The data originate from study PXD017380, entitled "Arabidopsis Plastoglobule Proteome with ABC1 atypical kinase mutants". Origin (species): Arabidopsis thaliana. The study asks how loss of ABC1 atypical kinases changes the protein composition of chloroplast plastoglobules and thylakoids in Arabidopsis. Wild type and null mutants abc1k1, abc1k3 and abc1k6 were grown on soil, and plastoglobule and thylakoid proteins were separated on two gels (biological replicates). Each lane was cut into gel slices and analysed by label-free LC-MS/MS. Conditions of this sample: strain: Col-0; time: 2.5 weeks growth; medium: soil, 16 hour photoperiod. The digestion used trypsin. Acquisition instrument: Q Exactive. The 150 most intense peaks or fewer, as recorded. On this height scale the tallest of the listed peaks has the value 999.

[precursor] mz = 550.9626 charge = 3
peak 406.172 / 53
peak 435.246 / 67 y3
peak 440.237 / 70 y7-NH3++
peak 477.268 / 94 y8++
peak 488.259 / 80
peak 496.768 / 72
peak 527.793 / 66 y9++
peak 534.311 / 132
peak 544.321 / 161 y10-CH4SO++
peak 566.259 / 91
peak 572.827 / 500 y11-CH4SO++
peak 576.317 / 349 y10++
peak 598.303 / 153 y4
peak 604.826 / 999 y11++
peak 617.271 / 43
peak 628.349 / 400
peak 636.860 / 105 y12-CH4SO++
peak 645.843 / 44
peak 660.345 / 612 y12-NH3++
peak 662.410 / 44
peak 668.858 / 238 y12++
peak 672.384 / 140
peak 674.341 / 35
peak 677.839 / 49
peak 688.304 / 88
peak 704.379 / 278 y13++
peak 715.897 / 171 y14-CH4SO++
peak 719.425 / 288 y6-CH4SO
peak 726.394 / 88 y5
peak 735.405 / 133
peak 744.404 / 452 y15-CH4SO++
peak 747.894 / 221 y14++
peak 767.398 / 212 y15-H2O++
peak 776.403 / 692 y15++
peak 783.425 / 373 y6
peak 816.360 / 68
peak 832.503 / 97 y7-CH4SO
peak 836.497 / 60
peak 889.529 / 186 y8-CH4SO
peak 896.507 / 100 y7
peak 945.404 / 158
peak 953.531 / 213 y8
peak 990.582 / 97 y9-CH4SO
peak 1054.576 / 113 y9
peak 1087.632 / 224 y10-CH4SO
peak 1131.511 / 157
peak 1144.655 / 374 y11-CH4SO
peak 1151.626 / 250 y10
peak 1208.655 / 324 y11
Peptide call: VGSAQGPTGLGKYLM[Oxidation]R
Confidence: very high
Molecular formula: C71H119N21O22S; Calculated monoisotopic mass: 1649.8559 Da; Intensity explained: 82%; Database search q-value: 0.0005; Protein's organism: Arabidopsis thaliana; Neutral mass: 1649.866 Da; Termini: one end was not made by the enzyme; Order not shown by the fragments: L14-R16